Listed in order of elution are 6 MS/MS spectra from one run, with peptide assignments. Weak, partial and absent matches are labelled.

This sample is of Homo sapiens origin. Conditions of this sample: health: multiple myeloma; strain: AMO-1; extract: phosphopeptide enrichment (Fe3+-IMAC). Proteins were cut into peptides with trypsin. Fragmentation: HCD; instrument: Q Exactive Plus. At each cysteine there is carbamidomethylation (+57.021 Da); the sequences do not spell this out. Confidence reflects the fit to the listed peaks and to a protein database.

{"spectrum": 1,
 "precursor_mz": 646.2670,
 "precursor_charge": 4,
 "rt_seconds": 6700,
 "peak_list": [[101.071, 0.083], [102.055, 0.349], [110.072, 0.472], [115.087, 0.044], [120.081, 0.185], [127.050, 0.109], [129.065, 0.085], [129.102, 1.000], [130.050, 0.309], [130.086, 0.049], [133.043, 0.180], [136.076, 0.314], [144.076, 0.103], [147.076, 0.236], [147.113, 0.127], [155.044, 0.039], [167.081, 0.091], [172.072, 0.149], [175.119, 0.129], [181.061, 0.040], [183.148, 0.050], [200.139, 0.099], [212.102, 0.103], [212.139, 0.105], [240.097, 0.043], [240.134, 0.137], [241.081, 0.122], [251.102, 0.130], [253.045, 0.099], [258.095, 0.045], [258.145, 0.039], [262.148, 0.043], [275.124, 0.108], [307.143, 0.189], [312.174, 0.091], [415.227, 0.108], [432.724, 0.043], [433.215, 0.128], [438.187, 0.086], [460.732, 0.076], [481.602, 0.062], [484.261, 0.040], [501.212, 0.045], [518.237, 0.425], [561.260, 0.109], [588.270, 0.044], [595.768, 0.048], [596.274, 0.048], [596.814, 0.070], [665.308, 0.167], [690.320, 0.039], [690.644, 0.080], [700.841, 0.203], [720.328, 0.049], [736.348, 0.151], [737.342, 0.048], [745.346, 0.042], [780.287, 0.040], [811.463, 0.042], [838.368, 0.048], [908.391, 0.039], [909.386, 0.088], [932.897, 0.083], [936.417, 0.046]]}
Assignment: NGDECAYHHPIS(+79.97)PCKAFPNCK
Estimated confidence: near certain
Peak identities:
m/z 102.055: immonium E
m/z 110.072: immonium H
m/z 120.081: immonium F
m/z 129.102: y1-H2O
m/z 130.086: y1-NH3
m/z 133.043: immonium C(cam)
m/z 136.076: immonium Y
m/z 144.076: a2
m/z 147.113: y1
m/z 155.044: b2-NH3
m/z 172.072: b2
m/z 307.143: y2
m/z 432.724: y7^2
m/z 438.187: internal YHH
m/z 501.212: y4-NH3
m/z 518.237: y4
m/z 561.260: y9^2
m/z 665.308: y5
m/z 700.841: y12-H3PO4^2
m/z 736.348: y6

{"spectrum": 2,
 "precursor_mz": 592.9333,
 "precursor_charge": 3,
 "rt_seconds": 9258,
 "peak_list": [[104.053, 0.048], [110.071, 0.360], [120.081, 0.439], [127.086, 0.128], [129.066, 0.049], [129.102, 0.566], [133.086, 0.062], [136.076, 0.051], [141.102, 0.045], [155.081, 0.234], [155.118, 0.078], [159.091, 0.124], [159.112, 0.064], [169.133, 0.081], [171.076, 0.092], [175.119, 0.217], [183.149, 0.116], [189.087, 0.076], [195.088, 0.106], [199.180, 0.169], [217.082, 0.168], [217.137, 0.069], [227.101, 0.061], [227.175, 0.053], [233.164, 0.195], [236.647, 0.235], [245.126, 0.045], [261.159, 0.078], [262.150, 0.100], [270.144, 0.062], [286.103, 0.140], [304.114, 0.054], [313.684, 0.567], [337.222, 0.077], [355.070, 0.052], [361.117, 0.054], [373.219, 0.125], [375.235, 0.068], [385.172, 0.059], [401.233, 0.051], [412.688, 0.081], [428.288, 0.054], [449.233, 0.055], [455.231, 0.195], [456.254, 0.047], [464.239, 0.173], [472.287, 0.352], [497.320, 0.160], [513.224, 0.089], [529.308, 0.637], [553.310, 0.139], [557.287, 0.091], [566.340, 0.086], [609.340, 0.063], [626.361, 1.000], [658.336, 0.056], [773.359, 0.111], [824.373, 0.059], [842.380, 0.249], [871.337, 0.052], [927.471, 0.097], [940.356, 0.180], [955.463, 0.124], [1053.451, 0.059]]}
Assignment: LMRSS(+79.97)TDS(+79.97)LPGPISR
Estimated confidence: toss-up
Could also be: LMRS(+79.97)STDS(+79.97)LPGPISR, long shot; LMRSST(+79.97)DS(+79.97)LPGPISR, long shot
Peak identities for the leading candidate:
m/z 104.053: immonium M
m/z 127.086: internal PG-CO
m/z 155.081: internal PG
m/z 175.119: y1
m/z 189.087: internal TD-CO
m/z 217.082: internal TD
m/z 217.137: a2
m/z 236.647: y4^2
m/z 245.126: y2-NH3
m/z 262.150: y2
m/z 313.684: y6^2
m/z 375.235: y3
m/z 401.233: b3
m/z 472.287: y4
m/z 529.308: y5
m/z 557.287: b5-H3PO4
m/z 609.340: y6-NH3
m/z 626.361: y6
m/z 658.336: b6-H3PO4
m/z 773.359: b7-H3PO4
m/z 871.337: b7
m/z 940.356: b8-H3PO4
m/z 1053.451: b9-H3PO4

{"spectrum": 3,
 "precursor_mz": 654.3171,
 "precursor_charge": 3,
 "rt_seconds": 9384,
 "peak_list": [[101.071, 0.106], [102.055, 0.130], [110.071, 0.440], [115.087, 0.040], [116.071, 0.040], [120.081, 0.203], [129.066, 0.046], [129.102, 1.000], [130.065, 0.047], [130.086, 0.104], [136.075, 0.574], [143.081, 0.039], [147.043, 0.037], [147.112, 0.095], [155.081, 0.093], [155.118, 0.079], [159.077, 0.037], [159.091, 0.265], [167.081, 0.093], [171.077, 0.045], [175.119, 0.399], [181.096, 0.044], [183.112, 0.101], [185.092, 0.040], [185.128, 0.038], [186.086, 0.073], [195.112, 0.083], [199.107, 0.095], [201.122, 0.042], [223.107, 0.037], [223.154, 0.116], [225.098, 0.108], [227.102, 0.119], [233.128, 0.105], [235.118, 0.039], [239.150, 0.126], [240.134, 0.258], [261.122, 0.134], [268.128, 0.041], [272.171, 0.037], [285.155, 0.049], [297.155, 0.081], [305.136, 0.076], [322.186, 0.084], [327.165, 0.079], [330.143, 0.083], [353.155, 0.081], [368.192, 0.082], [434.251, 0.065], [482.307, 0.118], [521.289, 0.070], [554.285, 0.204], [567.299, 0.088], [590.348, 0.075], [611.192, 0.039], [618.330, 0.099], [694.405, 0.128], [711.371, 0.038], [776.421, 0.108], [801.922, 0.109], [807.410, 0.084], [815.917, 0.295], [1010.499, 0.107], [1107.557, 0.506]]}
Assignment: YPS(+79.97)LGQKPGGSDFLMKR
Estimated confidence: near certain
Peak identities:
m/z 101.071: immonium Q
m/z 120.081: immonium F
m/z 136.075: immonium Y
m/z 175.119: y1
m/z 233.128: a2
m/z 261.122: b2
m/z 330.143: b3-H3PO4
m/z 434.251: y3
m/z 554.285: y10^2
m/z 618.330: y11^2
m/z 694.405: y5
m/z 801.922: y15-H3PO4^2
m/z 1010.499: y9
m/z 1107.557: y10

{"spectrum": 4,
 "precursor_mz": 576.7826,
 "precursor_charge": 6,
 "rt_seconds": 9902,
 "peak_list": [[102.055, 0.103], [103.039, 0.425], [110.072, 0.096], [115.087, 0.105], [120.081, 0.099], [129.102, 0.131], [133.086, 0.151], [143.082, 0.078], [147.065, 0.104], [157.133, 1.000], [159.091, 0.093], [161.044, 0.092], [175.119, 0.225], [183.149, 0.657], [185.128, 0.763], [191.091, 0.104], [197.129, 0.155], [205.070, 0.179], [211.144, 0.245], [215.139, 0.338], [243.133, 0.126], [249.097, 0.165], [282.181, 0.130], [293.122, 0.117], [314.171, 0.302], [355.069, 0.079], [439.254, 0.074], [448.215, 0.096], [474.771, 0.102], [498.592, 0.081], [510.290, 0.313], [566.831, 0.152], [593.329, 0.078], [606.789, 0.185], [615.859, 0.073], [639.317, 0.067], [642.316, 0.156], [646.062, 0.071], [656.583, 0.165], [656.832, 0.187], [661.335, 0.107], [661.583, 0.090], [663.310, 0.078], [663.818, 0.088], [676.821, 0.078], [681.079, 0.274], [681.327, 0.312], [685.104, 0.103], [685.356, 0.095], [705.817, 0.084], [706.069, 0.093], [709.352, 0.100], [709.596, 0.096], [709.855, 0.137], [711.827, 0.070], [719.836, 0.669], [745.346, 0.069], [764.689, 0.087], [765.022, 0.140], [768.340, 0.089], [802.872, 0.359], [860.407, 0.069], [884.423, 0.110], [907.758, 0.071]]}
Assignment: ALELPLAASSIPRPRT(+79.97)PS(+79.97)PESHRSPAEGSER
Estimated confidence: toss-up
Could also be: ALELPLAAS(+79.97)SIPRPRTPS(+79.97)PESHRSPAEGSER, long shot; ALELPLAASS(+79.97)IPRPRTPS(+79.97)PESHRSPAEGSER, long shot
Peak identities for the leading candidate:
m/z 102.055: immonium E
m/z 110.072: immonium H
m/z 157.133: a2
m/z 175.119: y1
m/z 185.128: b2
m/z 282.181: internal PLA
m/z 314.171: b3
m/z 448.215: y4
m/z 606.789: y11^2
m/z 719.836: y13^2
m/z 745.346: y7
m/z 802.872: y15-H3PO4^2

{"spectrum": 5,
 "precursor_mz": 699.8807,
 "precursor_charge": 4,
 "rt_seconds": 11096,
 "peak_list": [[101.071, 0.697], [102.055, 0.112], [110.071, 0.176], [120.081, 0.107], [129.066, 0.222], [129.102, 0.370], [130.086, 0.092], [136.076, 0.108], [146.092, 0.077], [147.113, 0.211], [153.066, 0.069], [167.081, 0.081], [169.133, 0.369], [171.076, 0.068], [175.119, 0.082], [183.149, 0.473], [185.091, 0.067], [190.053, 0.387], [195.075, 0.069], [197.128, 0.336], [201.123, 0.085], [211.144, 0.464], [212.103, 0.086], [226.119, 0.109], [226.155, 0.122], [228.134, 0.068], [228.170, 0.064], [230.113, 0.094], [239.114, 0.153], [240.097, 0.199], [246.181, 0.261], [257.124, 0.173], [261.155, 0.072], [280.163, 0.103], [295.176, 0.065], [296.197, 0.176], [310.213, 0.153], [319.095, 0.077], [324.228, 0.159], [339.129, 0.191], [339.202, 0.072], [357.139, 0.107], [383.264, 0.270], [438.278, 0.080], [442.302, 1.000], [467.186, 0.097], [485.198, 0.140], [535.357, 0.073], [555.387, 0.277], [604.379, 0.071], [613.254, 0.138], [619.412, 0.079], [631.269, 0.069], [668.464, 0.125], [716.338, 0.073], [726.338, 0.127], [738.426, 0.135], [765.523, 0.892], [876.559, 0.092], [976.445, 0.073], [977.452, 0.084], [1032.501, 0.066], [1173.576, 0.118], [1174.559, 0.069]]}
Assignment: EGSTQQLQTTS(+79.97)PKPLVQQPILPVVK
Estimated confidence: likely
Could also be: EGSTQQLQTT(+79.97)SPKPLVQQPILPVVK, long shot; EGSTQQLQT(+79.97)TSPKPLVQQPILPVVK, long shot
Peak identities for the leading candidate:
m/z 101.071: immonium Q
m/z 102.055: a1
m/z 129.102: y1-H2O
m/z 130.086: y1-NH3
m/z 147.113: y1
m/z 228.170: y2-H2O
m/z 246.181: y2
m/z 296.197: internal PVV
m/z 310.213: internal PLV
m/z 324.228: internal PIL
m/z 339.202: internal QPI
m/z 357.139: b4-H2O
m/z 383.264: y7^2
m/z 442.302: y4
m/z 485.198: b5-H2O
m/z 535.357: internal PKPLV
m/z 555.387: y5
m/z 613.254: b6-H2O
m/z 619.412: internal PILPVV
m/z 631.269: b6
m/z 668.464: y6
m/z 726.338: b7-H2O
m/z 765.523: y7
m/z 876.559: y8-NH3

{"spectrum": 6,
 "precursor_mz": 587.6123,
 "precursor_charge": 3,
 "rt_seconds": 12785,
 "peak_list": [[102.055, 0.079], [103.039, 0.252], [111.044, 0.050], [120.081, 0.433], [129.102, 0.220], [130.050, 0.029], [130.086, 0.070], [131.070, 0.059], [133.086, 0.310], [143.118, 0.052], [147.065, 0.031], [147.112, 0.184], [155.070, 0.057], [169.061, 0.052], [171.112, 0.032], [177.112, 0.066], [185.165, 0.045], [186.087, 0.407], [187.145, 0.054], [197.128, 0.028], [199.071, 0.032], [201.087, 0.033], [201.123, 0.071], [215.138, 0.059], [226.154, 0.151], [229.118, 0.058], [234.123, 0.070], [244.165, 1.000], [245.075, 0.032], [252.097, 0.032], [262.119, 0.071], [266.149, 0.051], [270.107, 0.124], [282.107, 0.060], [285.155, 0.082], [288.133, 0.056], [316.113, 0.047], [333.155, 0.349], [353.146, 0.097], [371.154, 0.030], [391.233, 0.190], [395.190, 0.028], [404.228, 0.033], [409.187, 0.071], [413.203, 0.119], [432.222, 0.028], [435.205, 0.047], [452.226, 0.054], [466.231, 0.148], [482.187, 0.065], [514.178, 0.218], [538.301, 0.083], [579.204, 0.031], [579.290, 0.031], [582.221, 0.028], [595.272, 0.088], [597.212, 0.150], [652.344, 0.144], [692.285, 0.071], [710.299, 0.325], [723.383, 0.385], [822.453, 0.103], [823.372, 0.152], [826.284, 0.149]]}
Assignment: ITS(+79.97)EAEDLVANFFPK
Estimated confidence: very likely
Could also be: IT(+79.97)SEAEDLVANFFPK, long shot
Peak identities for the leading candidate:
m/z 102.055: immonium E
m/z 120.081: immonium F
m/z 129.102: y1-H2O
m/z 130.086: y1-NH3
m/z 147.112: y1
m/z 187.145: a2
m/z 197.128: b2-H2O
m/z 215.138: b2
m/z 226.154: y2-H2O
m/z 244.165: y2
m/z 285.155: internal VAN
m/z 316.113: internal AED
m/z 333.155: internal ANF
m/z 391.233: y3
m/z 409.187: internal NFF
m/z 413.203: b4-H3PO4
m/z 432.222: internal VANF
m/z 538.301: y4
m/z 582.221: b5
m/z 652.344: y5
m/z 723.383: y6
m/z 822.453: y7
m/z 826.284: b7